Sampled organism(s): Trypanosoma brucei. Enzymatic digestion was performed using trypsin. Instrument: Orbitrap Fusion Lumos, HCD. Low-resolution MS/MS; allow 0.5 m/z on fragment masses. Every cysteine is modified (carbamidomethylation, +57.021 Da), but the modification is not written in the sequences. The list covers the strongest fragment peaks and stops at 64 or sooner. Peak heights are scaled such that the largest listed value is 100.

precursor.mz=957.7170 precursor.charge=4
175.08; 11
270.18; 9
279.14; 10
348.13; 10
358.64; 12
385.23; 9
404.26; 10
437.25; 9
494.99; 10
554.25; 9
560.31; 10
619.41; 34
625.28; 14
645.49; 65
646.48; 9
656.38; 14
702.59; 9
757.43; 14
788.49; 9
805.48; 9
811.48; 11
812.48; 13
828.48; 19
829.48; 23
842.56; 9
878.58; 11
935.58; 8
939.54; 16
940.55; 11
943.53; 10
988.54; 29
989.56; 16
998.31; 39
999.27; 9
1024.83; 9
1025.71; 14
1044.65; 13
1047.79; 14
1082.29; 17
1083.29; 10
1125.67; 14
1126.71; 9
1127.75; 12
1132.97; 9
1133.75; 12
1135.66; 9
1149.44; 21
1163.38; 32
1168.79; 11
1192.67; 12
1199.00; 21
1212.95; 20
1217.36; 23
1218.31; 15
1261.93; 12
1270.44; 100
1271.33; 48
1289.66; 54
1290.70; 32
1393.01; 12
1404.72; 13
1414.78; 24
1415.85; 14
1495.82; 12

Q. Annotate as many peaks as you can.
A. 175.08 (y1), 494.99 (y8^2+), 619.41 (b5), 645.49 (y11^2+), 656.38 (y5), 757.43 (y6), 805.48 (y21^3+), 811.48 (b7-H2O or y7-NH3), 812.48 (b7-NH3), 828.48 (y7), 829.48 (b7), 842.56 (b15^2+), 943.53 (b8), 988.54 (y8), 989.56 (y8 13C), 998.31 (b18^2+), 1024.83 (y18^2+ or b28^3+), 1044.65 (b9), 1047.79 (b19^2+), 1127.75 (b20^2+), 1135.66 (y9), 1163.38 (b21^2+), 1192.67 (y10), 1270.44 (b23^2+), 1289.66 (y11), 1290.70 (y11 13C), 1393.01 (y25^2+), 1404.72 (y12), 1414.78 (b13), 1415.85 (b13 13C)

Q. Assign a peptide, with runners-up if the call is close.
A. RYEGIPLNTPSADLRPVDVCAVDPGFCATGHTWR (0.99)

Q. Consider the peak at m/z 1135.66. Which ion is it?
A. The ion y9 accounts for m/z 1135.66: the last 9 residues (FCATGHTWR), charge 1+.

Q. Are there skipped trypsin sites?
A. The number of missed sites is 1: after R1.

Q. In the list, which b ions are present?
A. b5, b7, b8, b9, b13, b15, b18, b19, b20, b21 and b23.

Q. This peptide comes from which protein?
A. Short-chain dehydrogenase, putative (Tb08.11J15.140, Q57YP2), residues 333 to 366.